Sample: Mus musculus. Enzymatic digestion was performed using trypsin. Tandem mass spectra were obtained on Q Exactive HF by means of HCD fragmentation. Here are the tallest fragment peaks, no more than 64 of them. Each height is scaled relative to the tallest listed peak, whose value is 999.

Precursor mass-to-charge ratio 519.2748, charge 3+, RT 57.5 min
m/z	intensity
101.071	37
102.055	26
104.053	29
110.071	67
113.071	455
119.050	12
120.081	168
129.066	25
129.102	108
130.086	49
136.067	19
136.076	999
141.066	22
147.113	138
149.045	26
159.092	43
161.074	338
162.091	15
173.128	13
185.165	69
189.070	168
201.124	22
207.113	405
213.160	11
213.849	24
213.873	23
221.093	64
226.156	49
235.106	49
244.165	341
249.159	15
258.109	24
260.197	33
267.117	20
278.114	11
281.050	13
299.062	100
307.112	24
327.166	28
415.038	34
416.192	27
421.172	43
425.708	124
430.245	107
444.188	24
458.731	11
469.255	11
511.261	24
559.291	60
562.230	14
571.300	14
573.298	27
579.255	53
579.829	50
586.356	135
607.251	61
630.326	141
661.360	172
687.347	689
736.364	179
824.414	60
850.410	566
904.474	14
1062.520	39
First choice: SFYIRSTDPTQIK
Estimated probability: 0.99
Modified residues: none
Chemical formula: C70H110N18O22
Theoretical neutral mass: 1554.8042 Da
Explained intensity: 35%
Backbone bonds with an ion: 6 of 12
Protein's organism: Mus musculus
Neutral mass: 1554.803 Da
Residues the ladder does not order: S1-F2, R5-D8, P9-Q11
Explained peaks: imm. Q (101.071) | imm. F (120.081) | y1-18 (129.102) | y1-17 (130.086) | imm. Y (136.076) | y1 (147.113) | a2 (207.113) | b2 (235.106) | y2 (260.197) | int(PTQ) (327.166) | b4 (511.261) | y10^2+ (579.829) | y5 (586.356) | y11^2+ (661.360)
Another precursor seems to contribute: GMYGAEWPK/2 at m/z 519.74, with b2 (189.070) | y2 (244.165) | y3 (430.245) | y4 (559.291) | y5 (630.326) | y6 (687.347) | y7 (850.410)